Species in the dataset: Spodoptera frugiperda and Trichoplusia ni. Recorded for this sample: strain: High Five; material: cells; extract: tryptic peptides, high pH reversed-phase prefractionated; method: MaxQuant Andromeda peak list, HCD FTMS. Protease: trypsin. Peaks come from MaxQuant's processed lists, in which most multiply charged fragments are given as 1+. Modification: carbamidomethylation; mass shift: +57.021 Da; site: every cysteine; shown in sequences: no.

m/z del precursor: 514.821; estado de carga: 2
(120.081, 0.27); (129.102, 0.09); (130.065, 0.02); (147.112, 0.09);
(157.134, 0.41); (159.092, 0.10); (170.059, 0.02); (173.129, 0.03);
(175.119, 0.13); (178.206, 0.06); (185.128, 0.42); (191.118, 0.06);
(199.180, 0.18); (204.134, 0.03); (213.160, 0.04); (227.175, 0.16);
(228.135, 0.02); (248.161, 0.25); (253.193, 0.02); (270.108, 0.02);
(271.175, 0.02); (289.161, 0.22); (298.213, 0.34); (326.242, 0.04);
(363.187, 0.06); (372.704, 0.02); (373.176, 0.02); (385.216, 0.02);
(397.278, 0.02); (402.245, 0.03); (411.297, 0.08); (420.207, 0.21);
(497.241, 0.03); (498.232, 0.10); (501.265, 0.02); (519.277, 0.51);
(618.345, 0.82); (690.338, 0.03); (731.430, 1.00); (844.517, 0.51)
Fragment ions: y1 at 147.112 | y2 at 248.161 | y3 at 363.187 | y4 at 420.207 | y5 at 519.277 | y6 at 618.345 | y7 at 731.430 | y8 at 844.517 | b2 at 185.128 | b3 at 298.213 | b4 at 411.297 | y1-H2O at 129.102 | y5-H2O at 501.265 | a2 at 157.134 | int(LI-CO) at 199.180 | int(LV) at 213.160 | int(LI) at 227.175 | int(ILV) at 326.242
Sequence: ALILVVGDTK
Estimated probability: 0.99
Also possible: none
Molecular formula: C47H85N11O14 | Monoisotopic mass: 1027.6277 Da | Explained intensity: 80% | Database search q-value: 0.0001